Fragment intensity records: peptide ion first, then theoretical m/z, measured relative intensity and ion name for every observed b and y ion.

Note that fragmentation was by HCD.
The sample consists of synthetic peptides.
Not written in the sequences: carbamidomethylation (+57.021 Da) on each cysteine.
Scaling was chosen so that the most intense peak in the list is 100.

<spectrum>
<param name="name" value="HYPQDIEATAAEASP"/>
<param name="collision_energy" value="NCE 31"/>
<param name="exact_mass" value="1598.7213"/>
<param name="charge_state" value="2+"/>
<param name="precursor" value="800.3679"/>
<Mz>116.071 203.103 301.130 442.201 477.719 528.243 563.762 599.280 641.268 663.802 754.352 883.394 954.432 1055.479 1126.516 1197.553 1326.596 1397.633</Mz>
<rel>100 70 48 30 20 45 11 46 18 14 36 30 34 25 29 46 27 32</rel>
<ann>"y1" "y2" "b2" "b7^2" "b8^2" "b9^2" "b10^2" "b11^2" "b5" "b12^2" "b6" "b7" "b8" "b9" "b10" "b11" "b12" "b13"</ann>
</spectrum>

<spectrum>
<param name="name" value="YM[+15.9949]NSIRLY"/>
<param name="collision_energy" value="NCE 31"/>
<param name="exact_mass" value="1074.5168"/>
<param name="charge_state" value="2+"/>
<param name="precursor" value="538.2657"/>
<Mz>182.081 311.106 391.187 451.266 456.734 564.350 651.382 765.425 781.366 912.461</Mz>
<rel>6 14 9 15 8 11 22 100 4 19</rel>
<ann>"y1" "b2" "b6^2" "y3" "y7^2" "y4" "y5" "y6" "b6" "y7"</ann>
</spectrum>

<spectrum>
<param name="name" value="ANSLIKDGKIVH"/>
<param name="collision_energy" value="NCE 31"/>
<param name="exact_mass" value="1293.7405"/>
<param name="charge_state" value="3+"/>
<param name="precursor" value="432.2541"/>
<Mz>156.077 186.087 255.145 273.119 277.176 334.690 368.229 386.203 398.737 455.279 496.324 511.821 553.346 555.338 612.359 668.373 742.409 796.468 909.552</Mz>
<rel>100 40 25 10 55 5 16 4 36 43 6 19 20 72 33 33 10 28 8</rel>
<ann>"y1" "b2" "y2" "b3" "y5^2" "y6^2" "y3" "b4" "y7^2" "y8^2" "y4" "y9^2" "y5" "y10^2" "y11^2" "y6" "b7" "y7" "y8"</ann>
</spectrum>

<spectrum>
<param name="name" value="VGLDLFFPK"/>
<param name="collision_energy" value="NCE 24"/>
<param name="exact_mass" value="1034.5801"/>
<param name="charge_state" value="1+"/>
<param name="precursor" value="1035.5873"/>
<Mz>244.166 385.208 391.234 498.292 538.302 645.361 651.386 766.413 792.429 889.482</Mz>
<rel>6 6 47 6 21 24 32 4 100 5</rel>
<ann>"y2" "b4" "y3" "b5" "y4" "b6" "y5" "y6" "b7" "b8"</ann>
</spectrum>

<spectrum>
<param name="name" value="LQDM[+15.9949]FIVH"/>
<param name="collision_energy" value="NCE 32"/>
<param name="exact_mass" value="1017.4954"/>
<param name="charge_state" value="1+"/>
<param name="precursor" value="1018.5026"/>
<Mz>156.077 242.150 255.145 357.177 368.229 504.212 515.298 651.281 662.333 764.365</Mz>
<rel>100 26 79 59 37 39 21 81 17 38</rel>
<ann>"y1" "b2" "y2" "b3" "y3" "b4" "y4" "b5" "y5" "b6"</ann>
</spectrum>

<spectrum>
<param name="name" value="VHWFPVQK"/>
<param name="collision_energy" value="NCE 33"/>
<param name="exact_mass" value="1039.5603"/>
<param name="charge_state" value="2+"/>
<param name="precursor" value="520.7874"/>
<Mz>147.113 236.150 237.135 275.171 374.240 423.214 570.282 618.361 667.335 766.404 804.440 894.462 941.499</Mz>
<rel>26 1 100 21 5 41 24 33 12 8 47 1 1</rel>
<ann>"y1" "y4^2" "b2" "y2" "y3" "b3" "b4" "y5" "b5" "b6" "y6" "b7" "y7"</ann>
</spectrum>

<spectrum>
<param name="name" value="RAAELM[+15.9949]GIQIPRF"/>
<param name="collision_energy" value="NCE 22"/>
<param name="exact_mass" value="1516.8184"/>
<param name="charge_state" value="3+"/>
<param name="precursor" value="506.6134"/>
<Mz>166.086 210.124 266.666 271.158 322.187 330.695 344.676 373.187 387.237 419.240 428.225 429.729 489.266 493.758 532.324 541.309 545.807 550.300 660.383 676.877 681.366 688.345 745.366 773.467 830.488 858.450 986.509</Mz>
<rel>1 4 3 3 4 9 38 40 5 46 9 25 7 14 28 30 2 7 100 1 1 21 42 3 18 8 5</rel>
<ann>"y1" "y3^2" "y4^2" "b5^2" "y2" "y5^2" "b6^2" "b7^2" "y6^2" "y3" "b4" "b8^2" "y8^2" "b9^2" "y4" "b5" "y9^2" "b10^2" "y5" "b12^2" "y12^2" "b6" "b7" "y6" "y7" "b8" "b9"</ann>
</spectrum>

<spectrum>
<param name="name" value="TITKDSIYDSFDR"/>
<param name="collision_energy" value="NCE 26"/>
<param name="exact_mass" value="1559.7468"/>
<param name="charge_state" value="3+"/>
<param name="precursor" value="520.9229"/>
<Mz>175.119 215.139 219.111 262.627 290.146 401.672 437.214 524.246 623.291 639.273 646.341 673.815 730.357 759.425 802.337 1002.453 1117.480</Mz>
<rel>16 23 7 4 4 13 14 50 5 70 11 100 3 25 53 6 13</rel>
<ann>"y1" "b2" "y3^2" "y4^2" "y2" "y6^2" "y3" "y4" "y10^2" "y5" "b6" "y11^2" "y12^2" "b7" "y6" "y8" "y9"</ann>
</spectrum>

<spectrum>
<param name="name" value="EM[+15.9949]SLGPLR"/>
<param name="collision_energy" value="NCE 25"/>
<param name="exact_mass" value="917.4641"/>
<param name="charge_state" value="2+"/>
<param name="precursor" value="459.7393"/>
<Mz>175.119 277.085 321.700 364.117 385.256 395.218 442.277 555.361 642.393</Mz>
<rel>6 8 1 2 21 2 100 17 55</rel>
<ann>"y1" "b2" "y6^2" "b3" "y3" "y7^2" "y4" "y5" "y6"</ann>
</spectrum>